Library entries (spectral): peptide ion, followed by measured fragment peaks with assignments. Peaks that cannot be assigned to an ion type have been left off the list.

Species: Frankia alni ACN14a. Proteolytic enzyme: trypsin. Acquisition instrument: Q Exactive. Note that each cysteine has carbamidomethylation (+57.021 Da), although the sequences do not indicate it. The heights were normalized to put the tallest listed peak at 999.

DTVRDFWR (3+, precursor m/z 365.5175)
* 88.040 -> 283 "a1"
* 112.087 -> 100 "immonium R-NH3"
* 120.081 -> 289 "immonium F"
* 157.108 -> 85 "y1-H2O"
* 158.093 -> 118 "y1-NH3"
* 159.092 -> 482 "immonium W"
* 173.129 -> 97 "TV-CO internal"
* 175.119 -> 440 "y1"
* 189.087 -> 310 "a2"
* 201.123 -> 76 "TV internal"
* 217.082 -> 78 "b2"
* 228.182 -> 139 "VR-CO internal"
* 256.177 -> 153 "VR internal"
* 361.199 -> 308 "y2"
* 390.201 -> 357 "y5²⁺"
* 439.735 -> 999 "y6²⁺"
* 490.260 -> 215 "y7²⁺"
* 508.268 -> 155 "y3"
* 623.294 -> 139 "y4"
Estimated probability: 0.99

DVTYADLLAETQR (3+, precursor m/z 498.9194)
* 136.076 -> 142 "immonium Y"
* 173.092 -> 56 "AE-CO internal"
* 175.119 -> 203 "y1"
* 185.129 -> 39 "LA internal"
* 187.108 -> 999 "a2"
* 201.088 -> 64 "AE internal"
* 201.123 -> 64 "VT internal"
* 215.103 -> 240 "b2"
* 229.118 -> 42 "DL internal"
* 230.114 -> 38 "TQ internal"
* 237.124 -> 422 "TY-CO internal"
* 265.119 -> 173 "TY internal"
* 286.151 -> 62 "y2-NH3"
* 298.140 -> 82 "b3-H2O"
* 300.156 -> 56 "ADL internal"
* 303.177 -> 68 "y2"
* 316.151 -> 98 "b3"
* 336.154 -> 45 "TYA internal"
* 350.135 -> 141 "YAD internal"
* 387.201 -> 41 "y3-NH3"
* 404.226 -> 338 "y3"
* 451.181 -> 150 "TYAD internal"
* 461.205 -> 61 "b4-H2O"
* 515.258 -> 61 "y4-H2O"
* 533.269 -> 414 "y4"
* 586.295 -> 55 "y5-H2O"
* 587.282 -> 37 "y5-NH3"
* 604.306 -> 967 "y5"
* 665.272 -> 65 "b6"
* 717.390 -> 276 "y6"
* 760.352 -> 59 "b7-H2O"
* 830.474 -> 84 "y7"
* 945.502 -> 114 "y8"
* 1016.540 -> 191 "y9"
Estimated probability: 0.99